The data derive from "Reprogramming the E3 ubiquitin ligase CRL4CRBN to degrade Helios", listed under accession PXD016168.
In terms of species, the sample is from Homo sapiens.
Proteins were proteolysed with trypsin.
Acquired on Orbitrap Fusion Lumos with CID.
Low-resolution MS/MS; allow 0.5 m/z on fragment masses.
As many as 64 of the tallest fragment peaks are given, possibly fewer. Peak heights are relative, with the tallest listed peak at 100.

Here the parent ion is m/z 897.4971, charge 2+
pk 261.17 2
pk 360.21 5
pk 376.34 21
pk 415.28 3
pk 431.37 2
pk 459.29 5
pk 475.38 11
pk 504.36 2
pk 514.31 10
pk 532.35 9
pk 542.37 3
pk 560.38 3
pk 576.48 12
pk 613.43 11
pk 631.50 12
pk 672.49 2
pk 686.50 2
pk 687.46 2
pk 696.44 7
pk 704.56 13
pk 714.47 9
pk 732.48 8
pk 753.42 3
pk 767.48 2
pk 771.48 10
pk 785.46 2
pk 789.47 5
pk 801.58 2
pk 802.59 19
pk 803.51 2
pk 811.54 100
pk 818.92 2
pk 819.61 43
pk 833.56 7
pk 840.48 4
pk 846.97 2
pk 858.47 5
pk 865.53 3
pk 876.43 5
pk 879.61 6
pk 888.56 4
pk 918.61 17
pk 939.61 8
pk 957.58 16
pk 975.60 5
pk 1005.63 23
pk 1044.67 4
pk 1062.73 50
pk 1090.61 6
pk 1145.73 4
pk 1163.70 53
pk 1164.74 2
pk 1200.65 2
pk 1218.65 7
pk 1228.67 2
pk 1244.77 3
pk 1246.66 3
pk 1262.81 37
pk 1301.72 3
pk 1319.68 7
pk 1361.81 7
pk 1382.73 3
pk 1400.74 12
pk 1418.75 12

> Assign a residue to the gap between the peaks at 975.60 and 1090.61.
Gap: 115.01 | Match: aspartate (D) | Residue mass: 115.03

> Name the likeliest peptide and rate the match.
TAPYVVTGSVDQTVK(tmt)
Probability: 99%

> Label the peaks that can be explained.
{"y(1)": 376.34, "y(2)": 475.38, "y(3)": 576.48, "y(4)": 704.56, "y(5)": 819.61, "y(6)": 918.61, "y(7)": 1005.63, "y(8)": 1062.73, "y(9)": 1163.70, "y(10)": 1262.81, "y(11)": 1361.81, "y(13)^2": 811.54, "b(5)": 532.35, "b(6)": 631.50, "b(7)": 732.48, "b(8)": 789.47, "b(9)": 876.43, "b(10)": 975.60, "b(11)": 1090.61, "b(12)": 1218.65, "b(13)": 1319.68, "b(14)": 1418.75, "y(4)-H2O": 686.50, "y(5)-H2O": 801.58, "y(8)-H2O": 1044.67, "y(9)-H2O": 1145.73, "y(10)-H2O": 1244.77, "b(4)-H2O": 415.28, "b(5)-H2O": 514.31, "b(6)-H2O": 613.43, "b(7)-H2O": 714.47, "b(8)-H2O": 771.48, "b(9)-H2O": 858.47, "b(10)-H2O": 957.58, "b(12)-H2O": 1200.65, "b(13)-H2O": 1301.72, "b(14)-H2O": 1400.74, "a(5)": 504.36, "y(5)-NH3 or y(13)-H2O^2": 802.59, "parent-H2O^2": 888.56, "y(9)+i": 1164.74}